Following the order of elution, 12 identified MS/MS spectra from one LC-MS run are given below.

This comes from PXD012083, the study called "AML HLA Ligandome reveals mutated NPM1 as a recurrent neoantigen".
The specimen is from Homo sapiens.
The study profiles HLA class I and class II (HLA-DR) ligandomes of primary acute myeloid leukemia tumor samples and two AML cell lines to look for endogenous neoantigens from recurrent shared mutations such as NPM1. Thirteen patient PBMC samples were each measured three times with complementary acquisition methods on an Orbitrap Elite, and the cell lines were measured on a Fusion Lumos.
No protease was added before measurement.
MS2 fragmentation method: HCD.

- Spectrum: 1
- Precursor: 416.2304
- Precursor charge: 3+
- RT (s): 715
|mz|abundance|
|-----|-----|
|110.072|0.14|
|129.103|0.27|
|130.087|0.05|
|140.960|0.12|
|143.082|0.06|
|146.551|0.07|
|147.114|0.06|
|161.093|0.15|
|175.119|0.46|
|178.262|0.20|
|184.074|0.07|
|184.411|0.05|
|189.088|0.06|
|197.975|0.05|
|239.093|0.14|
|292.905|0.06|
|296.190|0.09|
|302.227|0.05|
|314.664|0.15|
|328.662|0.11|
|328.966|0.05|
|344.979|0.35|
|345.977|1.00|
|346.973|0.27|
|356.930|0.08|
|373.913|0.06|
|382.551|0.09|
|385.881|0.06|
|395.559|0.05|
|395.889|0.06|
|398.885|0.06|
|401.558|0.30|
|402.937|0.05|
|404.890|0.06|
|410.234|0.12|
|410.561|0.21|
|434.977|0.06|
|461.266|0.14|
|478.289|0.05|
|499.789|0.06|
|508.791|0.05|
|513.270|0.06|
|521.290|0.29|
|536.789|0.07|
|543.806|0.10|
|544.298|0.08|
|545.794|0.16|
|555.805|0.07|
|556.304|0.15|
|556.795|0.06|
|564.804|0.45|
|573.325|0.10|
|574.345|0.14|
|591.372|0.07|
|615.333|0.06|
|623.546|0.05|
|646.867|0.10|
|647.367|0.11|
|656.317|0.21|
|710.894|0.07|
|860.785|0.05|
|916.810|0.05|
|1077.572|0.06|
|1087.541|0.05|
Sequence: TSSRSHIFRR 99%
Calculated mass: 1245.6691 Da; Observed mass: 1245.669 Da
Explained peaks: 110.072 [immonium H] | 161.093 [a2] | 175.119 [y1] | 189.088 [b2] | 296.190 [y4^2+] | 328.662 [b6^2+] | 382.551 [y9^3+] | 410.234 [p-H2O^3+] | 410.561 [p-NH3^3+] | 461.266 [y3-NH3] | 478.289 [y3] | 521.290 [y8-NH3^2+] | 536.789 [b9^2+] | 564.804 [y9-NH3^2+] | 573.325 [y9^2+] | 574.345 [y4-NH3] | 591.372 [y4] | 656.317 [b6]

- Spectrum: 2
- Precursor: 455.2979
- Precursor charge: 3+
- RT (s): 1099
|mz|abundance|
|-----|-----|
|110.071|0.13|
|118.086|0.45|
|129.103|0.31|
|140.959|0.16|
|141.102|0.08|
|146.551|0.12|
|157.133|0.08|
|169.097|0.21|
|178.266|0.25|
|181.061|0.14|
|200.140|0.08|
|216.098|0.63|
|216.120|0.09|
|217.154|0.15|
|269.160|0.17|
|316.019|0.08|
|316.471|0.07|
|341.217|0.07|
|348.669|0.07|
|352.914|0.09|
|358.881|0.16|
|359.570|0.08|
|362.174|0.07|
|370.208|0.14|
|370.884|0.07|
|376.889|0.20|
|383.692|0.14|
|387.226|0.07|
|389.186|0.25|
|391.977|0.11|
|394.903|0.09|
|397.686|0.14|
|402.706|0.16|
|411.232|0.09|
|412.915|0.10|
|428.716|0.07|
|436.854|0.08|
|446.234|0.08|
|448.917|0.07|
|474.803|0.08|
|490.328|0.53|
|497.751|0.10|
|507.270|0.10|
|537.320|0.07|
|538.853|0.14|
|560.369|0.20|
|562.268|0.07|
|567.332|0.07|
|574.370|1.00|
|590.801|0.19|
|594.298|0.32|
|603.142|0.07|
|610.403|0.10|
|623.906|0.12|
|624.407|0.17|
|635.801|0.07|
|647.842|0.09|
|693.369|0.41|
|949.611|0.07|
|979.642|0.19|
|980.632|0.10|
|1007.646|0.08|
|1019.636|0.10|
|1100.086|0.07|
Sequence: KAKGKKVAPAPAVV 85%; alternatively something unlisted 15%
Calculated mass: 1362.8711 Da; Observed mass: 1362.872 Da
Explained peaks: 118.086 [y1] | 200.140 [b2] | 217.154 [y2] | 490.328 [b10^2+] | 538.853 [b11^2+] | 574.370 [b12^2+] | 623.906 [b13^2+] | 624.407 [b13^2+ 13C] | 979.642 [b10] | 1019.636 [y11-NH3]

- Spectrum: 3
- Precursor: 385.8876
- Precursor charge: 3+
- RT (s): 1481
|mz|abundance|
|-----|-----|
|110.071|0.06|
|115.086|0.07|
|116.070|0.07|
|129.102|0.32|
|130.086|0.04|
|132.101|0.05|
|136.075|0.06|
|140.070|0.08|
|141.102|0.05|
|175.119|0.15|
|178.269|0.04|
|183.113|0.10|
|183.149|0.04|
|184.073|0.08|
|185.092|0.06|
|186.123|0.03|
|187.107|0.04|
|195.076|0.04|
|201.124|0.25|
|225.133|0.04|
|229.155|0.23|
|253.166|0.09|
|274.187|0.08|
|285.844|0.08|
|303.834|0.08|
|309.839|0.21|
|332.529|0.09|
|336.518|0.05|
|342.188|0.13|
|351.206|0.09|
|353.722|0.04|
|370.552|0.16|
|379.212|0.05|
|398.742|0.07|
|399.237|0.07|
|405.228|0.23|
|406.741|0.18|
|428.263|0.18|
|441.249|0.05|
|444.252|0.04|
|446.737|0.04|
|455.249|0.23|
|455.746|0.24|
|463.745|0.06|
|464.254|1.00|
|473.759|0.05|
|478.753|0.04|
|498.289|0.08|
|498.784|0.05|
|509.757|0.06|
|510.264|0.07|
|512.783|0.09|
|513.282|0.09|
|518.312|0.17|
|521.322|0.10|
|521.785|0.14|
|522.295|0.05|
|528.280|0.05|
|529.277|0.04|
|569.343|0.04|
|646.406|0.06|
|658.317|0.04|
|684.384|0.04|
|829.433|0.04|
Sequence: IREERKDPL 99%
Calculated mass: 1154.6408 Da; Observed mass: 1154.641 Da
Explained peaks: 132.101 [y1] | 229.155 [y2] | 253.166 [b2-NH3] | 379.212 [y6^2+] | 399.237 [b3] | 406.741 [b6^2+] | 455.249 [y4-NH3] | 455.746 [b7-NH3^2+] | 464.254 [b7^2+] | 510.264 [b4-H2O] | 512.783 [b8^2+] | 513.282 [y8-NH3^2+] | 521.785 [y8^2+] | 528.280 [b4] | 529.277 [int. ERKD] | 684.384 [b5]

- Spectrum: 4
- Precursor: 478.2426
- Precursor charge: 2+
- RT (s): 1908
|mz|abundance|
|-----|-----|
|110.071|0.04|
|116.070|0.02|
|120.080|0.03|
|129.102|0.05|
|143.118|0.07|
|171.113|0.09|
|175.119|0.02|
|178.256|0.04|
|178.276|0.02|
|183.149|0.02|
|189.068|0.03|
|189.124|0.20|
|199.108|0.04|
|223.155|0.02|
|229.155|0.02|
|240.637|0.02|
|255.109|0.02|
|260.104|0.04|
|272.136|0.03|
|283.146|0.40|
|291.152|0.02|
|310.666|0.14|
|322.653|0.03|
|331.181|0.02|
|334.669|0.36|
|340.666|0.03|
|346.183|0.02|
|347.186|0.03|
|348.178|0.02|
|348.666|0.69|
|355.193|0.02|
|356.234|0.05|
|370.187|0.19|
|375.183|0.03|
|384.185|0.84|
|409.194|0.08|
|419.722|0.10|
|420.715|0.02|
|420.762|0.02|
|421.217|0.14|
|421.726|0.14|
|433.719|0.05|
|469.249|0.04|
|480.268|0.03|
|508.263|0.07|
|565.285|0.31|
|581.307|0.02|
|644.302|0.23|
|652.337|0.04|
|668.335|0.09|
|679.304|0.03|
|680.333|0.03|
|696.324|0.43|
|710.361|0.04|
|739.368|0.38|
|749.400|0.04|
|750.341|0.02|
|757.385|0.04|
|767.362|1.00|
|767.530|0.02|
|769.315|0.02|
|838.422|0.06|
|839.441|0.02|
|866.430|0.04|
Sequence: DRHVGMAVA 99%
Calculated mass: 954.4705 Da; Observed mass: 954.471 Da
Explained peaks: 110.071 [immonium H] | 171.113 [y2-H2O] | 189.068 [int. GM] | 189.124 [y2] | 255.109 [b2-NH3] | 260.104 [int. GMA] | 272.136 [b2] | 283.146 [b5^2+] | 348.666 [b6^2+] | 375.183 [b7-H2O^2+] | 384.185 [b7^2+] | 409.194 [b3] | 433.719 [b8^2+] | 480.268 [a4] | 508.263 [b4] | 565.285 [b5] | 668.335 [a6] | 679.304 [b6-NH3] | 696.324 [b6] | 739.368 [a7] | 750.341 [b7-NH3] | 767.362 [b7] | 866.430 [b8]

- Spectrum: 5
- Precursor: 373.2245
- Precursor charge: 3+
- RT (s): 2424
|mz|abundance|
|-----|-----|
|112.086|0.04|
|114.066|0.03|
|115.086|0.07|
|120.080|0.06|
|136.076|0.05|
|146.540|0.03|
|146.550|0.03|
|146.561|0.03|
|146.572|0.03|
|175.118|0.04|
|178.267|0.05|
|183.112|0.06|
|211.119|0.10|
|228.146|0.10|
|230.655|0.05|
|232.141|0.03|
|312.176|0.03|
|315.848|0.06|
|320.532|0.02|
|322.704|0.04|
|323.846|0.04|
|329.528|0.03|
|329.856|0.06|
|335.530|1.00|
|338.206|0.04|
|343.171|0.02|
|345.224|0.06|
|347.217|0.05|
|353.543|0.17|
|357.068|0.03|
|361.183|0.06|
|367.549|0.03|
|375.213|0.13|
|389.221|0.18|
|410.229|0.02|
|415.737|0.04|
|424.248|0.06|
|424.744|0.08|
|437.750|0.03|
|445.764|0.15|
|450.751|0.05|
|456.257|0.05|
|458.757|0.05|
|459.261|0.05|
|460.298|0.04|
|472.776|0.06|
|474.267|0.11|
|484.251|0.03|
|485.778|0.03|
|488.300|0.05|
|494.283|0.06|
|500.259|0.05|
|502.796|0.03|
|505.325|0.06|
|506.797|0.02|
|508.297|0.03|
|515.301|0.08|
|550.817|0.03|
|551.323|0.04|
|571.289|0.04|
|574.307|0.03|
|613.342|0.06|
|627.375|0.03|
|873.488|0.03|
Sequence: ARFLREGRL 99%
Calculated mass: 1116.6516 Da; Observed mass: 1116.652 Da
Explained peaks: 112.086 [immonium R-NH3] | 120.080 [immonium F] | 211.119 [b2-NH3] | 228.146 [b2] | 322.704 [b5^2+] | 343.171 [int. REG] | 345.224 [y3] | 347.217 [a3] | 367.549 [p-NH3^3+] | 375.213 [b3] | 415.737 [b7^2+] | 445.764 [y7^2+] | 456.257 [y4-H2O] | 474.267 [y4] | 488.300 [b4] | 515.301 [y8-NH3^2+] | 613.342 [y5-NH3] | 627.375 [b5-NH3] | 873.488 [y7-NH3]

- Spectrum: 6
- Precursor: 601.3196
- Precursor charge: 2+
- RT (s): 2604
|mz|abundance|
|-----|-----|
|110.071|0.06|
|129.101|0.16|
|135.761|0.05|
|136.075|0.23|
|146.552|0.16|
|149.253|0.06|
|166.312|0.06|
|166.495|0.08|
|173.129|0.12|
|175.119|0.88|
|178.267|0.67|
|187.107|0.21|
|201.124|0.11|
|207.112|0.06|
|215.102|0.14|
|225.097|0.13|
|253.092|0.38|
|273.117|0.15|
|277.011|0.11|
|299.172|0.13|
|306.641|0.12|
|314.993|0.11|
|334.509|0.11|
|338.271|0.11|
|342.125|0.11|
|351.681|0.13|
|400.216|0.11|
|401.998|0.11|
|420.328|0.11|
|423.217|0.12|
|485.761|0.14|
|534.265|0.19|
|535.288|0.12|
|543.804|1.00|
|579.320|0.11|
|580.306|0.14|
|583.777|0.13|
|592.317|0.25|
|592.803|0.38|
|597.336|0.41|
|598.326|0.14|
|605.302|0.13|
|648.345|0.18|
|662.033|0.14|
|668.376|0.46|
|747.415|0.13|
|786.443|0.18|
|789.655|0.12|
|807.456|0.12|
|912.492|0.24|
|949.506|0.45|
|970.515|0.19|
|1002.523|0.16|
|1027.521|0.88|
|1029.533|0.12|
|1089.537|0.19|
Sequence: DVYRAPPIDR 99%
Calculated mass: 1200.6251 Da; Observed mass: 1200.625 Da
Explained peaks: 136.075 [immonium Y] | 175.119 [y1] | 187.107 [a2] | 215.102 [b2] | 273.117 [y2-NH3] | 299.172 [y5^2+] | 351.681 [b6^2+] | 485.761 [y8-NH3^2+] | 534.265 [b4] | 535.288 [y9-NH3^2+] | 543.804 [y9^2+] | 579.320 [y5-H2O] | 580.306 [y5-NH3] | 592.317 [p-H2O^2+] | 592.803 [p-NH3^2+] | 597.336 [y5] | 605.302 [b5] | 668.376 [y6] | 807.456 [y7-NH3] | 912.492 [b8] | 970.515 [y8-NH3] | 1027.521 [b9]

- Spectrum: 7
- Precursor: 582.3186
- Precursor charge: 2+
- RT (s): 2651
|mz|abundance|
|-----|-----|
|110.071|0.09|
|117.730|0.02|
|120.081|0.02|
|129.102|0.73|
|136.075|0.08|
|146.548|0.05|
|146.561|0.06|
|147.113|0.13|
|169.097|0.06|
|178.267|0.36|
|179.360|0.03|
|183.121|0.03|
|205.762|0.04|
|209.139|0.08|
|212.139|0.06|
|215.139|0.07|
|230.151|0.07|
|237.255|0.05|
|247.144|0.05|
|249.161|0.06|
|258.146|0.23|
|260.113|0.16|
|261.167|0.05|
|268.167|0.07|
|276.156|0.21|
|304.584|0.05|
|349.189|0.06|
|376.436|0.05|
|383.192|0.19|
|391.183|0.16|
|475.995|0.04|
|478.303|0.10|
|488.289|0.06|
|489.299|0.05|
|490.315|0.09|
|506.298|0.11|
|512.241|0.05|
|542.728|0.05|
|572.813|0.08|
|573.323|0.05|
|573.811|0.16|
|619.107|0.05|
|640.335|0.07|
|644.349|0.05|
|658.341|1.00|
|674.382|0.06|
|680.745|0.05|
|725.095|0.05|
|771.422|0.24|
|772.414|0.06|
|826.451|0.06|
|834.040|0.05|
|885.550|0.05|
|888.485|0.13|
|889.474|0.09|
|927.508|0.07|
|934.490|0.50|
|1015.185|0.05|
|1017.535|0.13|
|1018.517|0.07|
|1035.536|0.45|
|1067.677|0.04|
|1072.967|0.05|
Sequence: KTYLPAVDEK 99%
Calculated mass: 1162.6234 Da; Observed mass: 1162.623 Da
Explained peaks: 129.102 [y1-H2O] | 136.075 [immonium Y] | 147.113 [y1] | 169.097 [int. PA] | 212.139 [b2-H2O] | 230.151 [b2] | 258.146 [y2-H2O] | 268.167 [int. PAV] | 276.156 [y2] | 383.192 [int. PAVD] | 391.183 [y3] | 478.303 [a4] | 488.289 [b4-H2O] | 506.298 [b4] | 573.811 [p-NH3^2+] | 640.335 [y6-H2O] | 658.341 [y6] | 674.382 [b6] | 771.422 [y7] | 888.485 [b8] | 934.490 [y8] | 1017.535 [b9] | 1018.517 [y9-NH3] | 1035.536 [y9]

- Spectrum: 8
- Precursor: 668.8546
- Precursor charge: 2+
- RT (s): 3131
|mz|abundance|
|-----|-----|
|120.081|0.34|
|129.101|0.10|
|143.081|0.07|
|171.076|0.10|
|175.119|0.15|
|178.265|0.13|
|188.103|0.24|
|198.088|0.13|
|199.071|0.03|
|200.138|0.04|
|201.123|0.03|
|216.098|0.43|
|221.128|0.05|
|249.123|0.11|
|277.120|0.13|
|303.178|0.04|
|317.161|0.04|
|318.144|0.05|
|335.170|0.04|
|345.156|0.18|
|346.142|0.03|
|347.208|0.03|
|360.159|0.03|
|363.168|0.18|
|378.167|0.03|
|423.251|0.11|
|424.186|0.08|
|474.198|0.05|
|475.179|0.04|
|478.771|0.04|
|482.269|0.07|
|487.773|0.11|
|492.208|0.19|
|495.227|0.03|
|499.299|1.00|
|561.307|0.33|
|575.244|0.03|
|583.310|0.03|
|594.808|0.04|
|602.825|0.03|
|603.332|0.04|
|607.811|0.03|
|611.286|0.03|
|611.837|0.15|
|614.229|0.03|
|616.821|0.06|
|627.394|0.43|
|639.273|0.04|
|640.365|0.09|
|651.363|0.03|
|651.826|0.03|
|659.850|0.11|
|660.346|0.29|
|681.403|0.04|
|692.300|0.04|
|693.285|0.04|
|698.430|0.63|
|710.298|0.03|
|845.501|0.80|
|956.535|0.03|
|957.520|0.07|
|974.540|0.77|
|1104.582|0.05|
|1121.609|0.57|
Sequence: NTFEFAKPVQR 99%
Calculated mass: 1335.6935 Da; Observed mass: 1335.695 Da
Explained peaks: 120.081 [immonium F] | 175.119 [y1] | 188.103 [a2] | 198.088 [b2-H2O] | 199.071 [b2-NH3] | 200.138 [int. AK] | 216.098 [b2] | 221.128 [int. TF-CO] | 249.123 [int. TF] | 277.120 [int. FE] | 303.178 [y2] | 335.170 [a3] | 345.156 [b3-H2O] | 346.142 [b3-NH3] | 347.208 [int. FAK] | 363.168 [b3] | 378.167 [int. TFE] | 423.251 [y7^2+] | 424.186 [int. FEF] | 474.198 [b4-H2O] | 475.179 [b4-NH3] | 478.771 [y8-H2O^2+] | 482.269 [y4-NH3] | 487.773 [y8^2+] | 492.208 [b4] | 495.227 [int. FEFA] | 499.299 [y4] | 561.307 [y9^2+] | 602.825 [y10-H2O^2+] | 603.332 [y10-H2O^2+ 13C] | 611.286 [a5] | 611.837 [y10^2+] | 627.394 [y5] | 639.273 [b5] | 659.850 [p-H2O^2+] | 660.346 [p-NH3^2+] | 681.403 [y6-NH3] | 692.300 [b6-H2O] | 693.285 [b6-NH3] | 698.430 [y6] | 845.501 [y7] | 956.535 [y8-H2O] | 957.520 [y8-NH3] | 974.540 [y8] | 1104.582 [y9-NH3] | 1121.609 [y9]

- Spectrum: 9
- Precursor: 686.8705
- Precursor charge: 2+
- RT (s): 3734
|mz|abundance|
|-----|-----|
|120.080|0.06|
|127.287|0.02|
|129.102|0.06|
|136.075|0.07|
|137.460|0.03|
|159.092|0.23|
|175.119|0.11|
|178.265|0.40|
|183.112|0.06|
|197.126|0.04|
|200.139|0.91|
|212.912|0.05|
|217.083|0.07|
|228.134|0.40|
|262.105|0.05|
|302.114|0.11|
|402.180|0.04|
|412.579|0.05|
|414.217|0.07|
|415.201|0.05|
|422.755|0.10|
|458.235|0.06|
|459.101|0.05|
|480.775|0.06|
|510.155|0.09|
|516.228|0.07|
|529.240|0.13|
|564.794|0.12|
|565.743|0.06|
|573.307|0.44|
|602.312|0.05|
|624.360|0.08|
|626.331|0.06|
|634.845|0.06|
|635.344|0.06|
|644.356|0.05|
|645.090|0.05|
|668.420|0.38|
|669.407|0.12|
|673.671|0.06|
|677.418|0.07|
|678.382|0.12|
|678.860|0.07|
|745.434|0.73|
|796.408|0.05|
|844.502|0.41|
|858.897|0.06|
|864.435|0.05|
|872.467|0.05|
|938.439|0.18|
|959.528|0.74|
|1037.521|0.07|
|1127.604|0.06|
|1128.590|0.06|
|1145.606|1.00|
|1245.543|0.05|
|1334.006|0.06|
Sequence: NIWDVGGQKSLR 90%
Calculated mass: 1371.7259 Da; Observed mass: 1371.726 Da
Explained peaks: 159.092 [immonium W] | 175.119 [y1] | 200.139 [a2] | 228.134 [b2] | 302.114 [int. WD] | 414.217 [b3] | 415.201 [int. IWD] | 422.755 [y8^2+] | 529.240 [b4] | 564.794 [y10-NH3^2+] | 573.307 [y10^2+] | 745.434 [y7] | 844.502 [y8] | 959.528 [y9] | 1127.604 [y10-H2O] | 1128.590 [y10-NH3] | 1145.606 [y10]

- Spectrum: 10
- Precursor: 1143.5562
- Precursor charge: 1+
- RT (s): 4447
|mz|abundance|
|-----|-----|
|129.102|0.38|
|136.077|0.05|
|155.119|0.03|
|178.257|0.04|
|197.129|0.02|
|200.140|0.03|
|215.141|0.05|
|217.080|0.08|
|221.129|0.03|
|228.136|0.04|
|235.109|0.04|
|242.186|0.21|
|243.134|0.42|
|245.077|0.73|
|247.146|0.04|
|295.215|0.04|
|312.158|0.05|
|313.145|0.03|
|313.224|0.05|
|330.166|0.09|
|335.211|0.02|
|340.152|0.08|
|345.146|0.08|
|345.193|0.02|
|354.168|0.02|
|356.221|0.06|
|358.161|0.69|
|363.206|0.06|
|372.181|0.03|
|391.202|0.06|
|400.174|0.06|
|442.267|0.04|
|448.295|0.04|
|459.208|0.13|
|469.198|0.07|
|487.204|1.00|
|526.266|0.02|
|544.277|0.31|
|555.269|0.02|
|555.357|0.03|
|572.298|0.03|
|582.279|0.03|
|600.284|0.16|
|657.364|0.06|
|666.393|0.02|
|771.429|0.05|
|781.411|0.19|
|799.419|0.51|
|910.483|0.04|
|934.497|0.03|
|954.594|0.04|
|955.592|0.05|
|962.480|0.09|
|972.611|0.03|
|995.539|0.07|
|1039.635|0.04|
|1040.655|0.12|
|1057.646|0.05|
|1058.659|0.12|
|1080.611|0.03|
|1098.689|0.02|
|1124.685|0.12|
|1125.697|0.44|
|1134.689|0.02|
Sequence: DELEIKAYY 99%
Calculated mass: 1142.5496 Da; Observed mass: 1142.549 Da
Explained peaks: 136.077 [immonium Y] | 200.140 [int. KA] | 215.141 [int. EL-CO] | 217.080 [a2] | 235.109 [int. AY] | 242.186 [int. IK] | 243.134 [int. EL] | 245.077 [b2] | 313.224 [int. IKA] | 330.166 [a3] | 345.146 [y2] | 358.161 [b3] | 442.267 [int. EIKA] | 459.208 [a4] | 469.198 [b4-H2O] | 487.204 [b4] | 526.266 [y4-H2O] | 544.277 [y4] | 582.279 [b5-H2O] | 600.284 [b5] | 657.364 [y5] | 771.429 [a7] | 781.411 [b7-H2O] | 799.419 [b7] | 962.480 [b8]

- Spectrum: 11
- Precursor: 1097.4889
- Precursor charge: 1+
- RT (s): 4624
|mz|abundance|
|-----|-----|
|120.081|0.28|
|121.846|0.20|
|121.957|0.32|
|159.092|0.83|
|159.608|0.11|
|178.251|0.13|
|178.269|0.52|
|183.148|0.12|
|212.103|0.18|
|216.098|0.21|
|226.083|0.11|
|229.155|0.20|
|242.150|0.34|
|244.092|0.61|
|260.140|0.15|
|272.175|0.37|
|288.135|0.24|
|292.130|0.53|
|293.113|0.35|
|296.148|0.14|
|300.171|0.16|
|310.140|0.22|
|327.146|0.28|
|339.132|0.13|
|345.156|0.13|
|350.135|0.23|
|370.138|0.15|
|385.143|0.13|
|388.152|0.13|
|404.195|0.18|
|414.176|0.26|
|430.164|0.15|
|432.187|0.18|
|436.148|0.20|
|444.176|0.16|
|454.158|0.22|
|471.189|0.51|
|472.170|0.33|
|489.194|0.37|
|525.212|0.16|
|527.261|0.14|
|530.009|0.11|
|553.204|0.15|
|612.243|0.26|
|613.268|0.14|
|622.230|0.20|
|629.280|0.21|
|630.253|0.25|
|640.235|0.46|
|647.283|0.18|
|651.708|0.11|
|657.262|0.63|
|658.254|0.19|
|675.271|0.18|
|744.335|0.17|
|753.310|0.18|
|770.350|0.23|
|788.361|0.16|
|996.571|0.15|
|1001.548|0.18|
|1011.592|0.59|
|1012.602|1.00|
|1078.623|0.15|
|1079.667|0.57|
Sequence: NESGTWIQY 99%
Calculated mass: 1096.4825 Da; Observed mass: 1096.482 Da
Explained peaks: 159.092 [immonium W] | 216.098 [a2] | 244.092 [b2] | 292.130 [y2-H2O] | 310.140 [y2] | 327.146 [int. GTW-H2O] | 345.156 [int. GTW] | 370.138 [b4-H2O] | 388.152 [b4] | 432.187 [int. SGTW] | 471.189 [b5-H2O] | 472.170 [b5-NH3] | 489.194 [b5] | 647.283 [a6] | 657.262 [b6-H2O] | 658.254 [b6-NH3] | 675.271 [b6] | 770.350 [b7-H2O] | 788.361 [b7]

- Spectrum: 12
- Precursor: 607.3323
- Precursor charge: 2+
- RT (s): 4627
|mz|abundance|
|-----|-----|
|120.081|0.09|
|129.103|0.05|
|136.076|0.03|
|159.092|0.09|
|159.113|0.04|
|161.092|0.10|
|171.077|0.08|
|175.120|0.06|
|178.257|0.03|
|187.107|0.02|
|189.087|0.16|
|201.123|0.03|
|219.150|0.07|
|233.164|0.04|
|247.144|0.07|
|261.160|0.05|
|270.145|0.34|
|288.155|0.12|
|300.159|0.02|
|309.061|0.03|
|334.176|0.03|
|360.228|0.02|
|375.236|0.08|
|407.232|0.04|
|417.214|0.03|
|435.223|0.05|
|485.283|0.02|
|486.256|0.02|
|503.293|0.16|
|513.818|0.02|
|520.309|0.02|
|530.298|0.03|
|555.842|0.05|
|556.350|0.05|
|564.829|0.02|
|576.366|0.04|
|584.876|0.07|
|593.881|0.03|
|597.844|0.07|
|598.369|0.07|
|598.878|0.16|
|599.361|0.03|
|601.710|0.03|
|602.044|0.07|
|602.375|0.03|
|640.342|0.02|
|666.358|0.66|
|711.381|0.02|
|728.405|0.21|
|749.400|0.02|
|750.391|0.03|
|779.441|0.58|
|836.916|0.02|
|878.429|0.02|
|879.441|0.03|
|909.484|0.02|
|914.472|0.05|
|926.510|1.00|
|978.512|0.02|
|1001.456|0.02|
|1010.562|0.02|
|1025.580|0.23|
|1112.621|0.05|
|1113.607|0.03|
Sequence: TSVFLYQSLR 99%
Calculated mass: 1212.6503 Da; Observed mass: 1212.650 Da
Explained peaks: 120.081 [immonium F] | 136.076 [immonium Y] | 159.113 [int. SV-CO] | 161.092 [a2] | 171.077 [b2-H2O] | 175.120 [y1] | 187.107 [int. SV] | 189.087 [b2] | 201.123 [int. SL] | 219.150 [int. VF-CO] | 233.164 [int. FL-CO] | 247.144 [int. VF] | 261.160 [int. FL] | 270.145 [b3-H2O] | 288.155 [b3] | 334.176 [int. SVF] | 360.228 [int. VFL] | 375.236 [y3] | 407.232 [a4] | 417.214 [b4-H2O] | 435.223 [b4] | 485.283 [y4-H2O] | 503.293 [y4] | 530.298 [b5-H2O] | 666.358 [y5] | 711.381 [b6] | 779.441 [y6] | 909.484 [y7-NH3] | 926.510 [y7] | 1025.580 [y8] | 1112.621 [y9]